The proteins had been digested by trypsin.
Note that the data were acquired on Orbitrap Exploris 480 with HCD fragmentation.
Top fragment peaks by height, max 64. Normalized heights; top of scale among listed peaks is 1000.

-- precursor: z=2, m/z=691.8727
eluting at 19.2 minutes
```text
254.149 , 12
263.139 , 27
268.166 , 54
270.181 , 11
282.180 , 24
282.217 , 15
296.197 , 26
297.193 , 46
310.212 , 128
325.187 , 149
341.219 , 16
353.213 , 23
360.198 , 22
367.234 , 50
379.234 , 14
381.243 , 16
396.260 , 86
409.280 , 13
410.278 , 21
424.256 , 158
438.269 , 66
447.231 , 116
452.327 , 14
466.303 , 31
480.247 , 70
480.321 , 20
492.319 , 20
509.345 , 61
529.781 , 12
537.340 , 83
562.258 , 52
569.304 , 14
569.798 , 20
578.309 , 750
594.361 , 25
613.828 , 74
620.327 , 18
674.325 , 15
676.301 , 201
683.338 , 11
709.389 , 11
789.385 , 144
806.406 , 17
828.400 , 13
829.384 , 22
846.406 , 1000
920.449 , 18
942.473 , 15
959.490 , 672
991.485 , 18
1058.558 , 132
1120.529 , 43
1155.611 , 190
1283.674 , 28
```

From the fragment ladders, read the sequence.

Precursor record: m/z 691.8727 | charge 2+ | neutral mass 1381.731 Da.

From a start of water plus a proton (19.018), the y ions read from the C-terminal end:
y 360.198: +341.180 = a stretch of undetermined residues
y 447.231: +87.033 = S
y 562.258: +115.027 = D
y 676.301: +114.043 = N
y 789.385: +113.084 = L/I
y 846.406: +57.021 = G
y 959.490: +113.084 = L/I
y 1058.558: +99.068 = V
y 1155.611: +97.053 = P
y 1283.674: +128.063 = a gap that fits Q, or A + G (order open)
Intact peptide (MH+) less the final y ion: 99.06 = V

In the b series, reading runs from the N-terminus and begins at a proton (1.007):
b 325.187: +324.180 = a stretch of undetermined residues
b 424.256: +99.069 = V
b 537.340: +113.084 = L/I
b 594.361: +57.021 = G

Combined: V(128.063 Da)PVLGLNDS(341.180 Da). These steps give only the mass of each gap. Mass does not tell L from I, so L stands for either.

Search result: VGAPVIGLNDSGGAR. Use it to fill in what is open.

128.063 = GA (calculated 128.059)
341.180 = GGAR (calculated 341.181)
Total: 1381.731 Da calculated, 1381.731 Da from the precursor.

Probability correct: 99%
Labelled peaks: {"360.198": "y4", "447.231": "y5 +S", "562.258": "y6 +D", "676.301": "y7 +N", "789.385": "y8 +L", "846.406": "y9 +G", "959.490": "y10 +I", "480.247": "y10^2", "1058.558": "y11 +V", "529.781": "y11^2", "1155.611": "y12 +P", "578.309": "y12^2", "613.828": "y13^2 +A", "1283.674": "y14 +G", "325.187": "b4", "424.256": "b5 +V", "537.340": "b6 +I", "594.361": "b7 +G", "828.400": "y9-18", "829.384": "y9-17", "569.304": "y12-18^2", "569.798": "y12-17^2", "297.193": "a4", "396.260": "a5", "509.345": "a6", "268.166": "internal APV", "270.181": "internal VIG", "310.212": "internal PVI", "367.234": "internal PVIG", "480.321": "internal PVIGL"}
Probable co-eluting peptide: YVEANWSSDAIK (2+, m/z 691.83): b2 263.139, y6 620.327, y7 806.406, y8 920.449, y9 991.485, y10 1120.529